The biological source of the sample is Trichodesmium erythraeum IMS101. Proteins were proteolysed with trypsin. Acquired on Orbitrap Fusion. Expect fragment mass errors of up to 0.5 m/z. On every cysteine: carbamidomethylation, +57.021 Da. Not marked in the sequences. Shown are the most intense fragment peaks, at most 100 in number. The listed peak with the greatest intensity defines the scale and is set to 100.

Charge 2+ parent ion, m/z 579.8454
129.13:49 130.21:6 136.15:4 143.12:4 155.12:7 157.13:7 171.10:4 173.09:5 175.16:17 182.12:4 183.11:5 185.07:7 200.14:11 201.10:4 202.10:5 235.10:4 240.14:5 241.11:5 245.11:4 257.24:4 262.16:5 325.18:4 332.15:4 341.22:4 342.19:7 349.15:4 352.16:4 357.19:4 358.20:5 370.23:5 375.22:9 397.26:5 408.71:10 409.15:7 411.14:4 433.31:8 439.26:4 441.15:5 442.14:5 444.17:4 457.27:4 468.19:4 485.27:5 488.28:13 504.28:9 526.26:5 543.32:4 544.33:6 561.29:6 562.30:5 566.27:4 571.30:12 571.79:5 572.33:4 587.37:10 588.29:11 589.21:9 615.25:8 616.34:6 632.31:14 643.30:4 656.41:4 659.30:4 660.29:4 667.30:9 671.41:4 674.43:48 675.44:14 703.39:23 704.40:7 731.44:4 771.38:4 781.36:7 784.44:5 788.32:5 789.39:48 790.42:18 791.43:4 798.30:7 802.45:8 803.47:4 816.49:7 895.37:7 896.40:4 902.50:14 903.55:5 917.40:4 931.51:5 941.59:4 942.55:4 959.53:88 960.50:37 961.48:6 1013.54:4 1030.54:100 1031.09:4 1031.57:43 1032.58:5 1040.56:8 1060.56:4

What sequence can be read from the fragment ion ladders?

With m/z 579.8454 and charge 2+, the precursor has a neutral mass of 1157.676 Da.

y series | from C-terminus | start H2O + H+ (19.018):
y1 175.16: +156.14 = R
y2 262.16: +87.00 = S
y3 375.22: +113.06 = L/I
y4 488.28: +113.06 = L/I
y5 587.37: +99.09 = V
y6 674.43: +87.06 = S
y7 789.39: +114.96 = D
y8 902.50: +113.11 = L/I
y9 959.53: +57.03 = G
y10 1030.54: +71.01 = A
Step from the final y ion to the whole peptide (MH+): 128.14 = K/Q

b ions read from the N-terminal end; the starting point is a proton (1.007):
b2 200.14: +199.13 = a gap that fits A + K/Q (order open)
b3 257.24: +57.10 = G
b4 370.23: +112.99 = L/I
b5 485.27: +115.04 = D
b6 572.33: +87.06 = S
b7 671.41: +99.08 = V
b8 784.44: +113.03 = L/I
Subtract the last b ion from the whole peptide (MH+, less water): 356.23 = residues left unassigned

KAGLDSVILSR is the matched peptide, and its calculated mass is 1157.677 Da. Caveat: nothing in these steps tells L from I or K from Q.

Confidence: almost certain
Matched peaks:
y10: 1030.54
y9: 959.53
y7: 789.39
y6: 674.43
y9 isotope: 960.50
y7 isotope: 790.42
y1: 175.16
y6 isotope: 675.44
y8: 902.50
y4: 488.28
b2: 200.14
y5: 587.37
y3: 375.22
a4: 342.19
y1-H2O: 157.13
y2: 262.16
b8: 784.44
b3-NH3: 240.14
y8 isotope: 903.55
b2-NH3: 183.11
b4: 370.23
y3-NH3: 358.20
b5: 485.27
y3-H2O: 357.19
y7-H2O: 771.38
y9-H2O: 941.59
b4-H2O: 352.16
b3: 257.24
y6-H2O: 656.41
b2-H2O: 182.12
y2-NH3: 245.11
b5-NH3: 468.19
y10-NH3: 1013.54
b6: 572.33
b7: 671.41